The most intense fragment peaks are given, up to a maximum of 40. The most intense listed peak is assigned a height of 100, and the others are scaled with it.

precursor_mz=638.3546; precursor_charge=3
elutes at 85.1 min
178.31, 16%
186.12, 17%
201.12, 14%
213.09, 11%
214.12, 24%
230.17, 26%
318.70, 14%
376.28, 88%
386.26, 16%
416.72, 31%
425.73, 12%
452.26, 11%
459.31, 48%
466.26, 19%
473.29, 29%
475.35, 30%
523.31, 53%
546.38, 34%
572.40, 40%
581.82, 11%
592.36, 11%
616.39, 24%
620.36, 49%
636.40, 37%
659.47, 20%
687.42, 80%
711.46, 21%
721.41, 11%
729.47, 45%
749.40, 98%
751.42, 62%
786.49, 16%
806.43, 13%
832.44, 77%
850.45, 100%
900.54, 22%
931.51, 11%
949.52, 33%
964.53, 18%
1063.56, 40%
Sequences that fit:
* (tmt)-GVSFETVNVDLM(ox)K(tmt) (prob. 99%)
Chemical formula: C79[13C]8H143N17[15N]2O26S
Theoretical neutral mass: 1912.0381 Da
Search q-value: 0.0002
Neutral mass: 1912.042 Da
Residues the ladder does not order: G1-V2
Ions assigned:
186.12 internal-VN-28
201.12 internal-TV
214.12 internal-VN
230.17 whole tag
318.70 y3^2
376.28 y1
386.26 b2
459.31 y2-64
473.29 b3
523.31 y2
572.40 y3-64
620.36 b4
636.40 y3
687.42 y4-64
721.41 a5
749.40 b5
751.42 y4
786.49 y5-64
832.44 b6-18
850.45 b6
900.54 y6-64
931.51 b7-18
949.52 b7
964.53 y6
1063.56 b8

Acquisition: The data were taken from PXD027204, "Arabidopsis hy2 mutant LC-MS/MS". Species: Arabidopsis thaliana. The sample: strain: Col-4; material: seedlings; genotype: wild type; medium: half-strength Murashige and Skoog, 1% sucrose, agar; fraction: 5. The peptides result from digestion with trypsin. Measured on Orbitrap Fusion Lumos (HCD).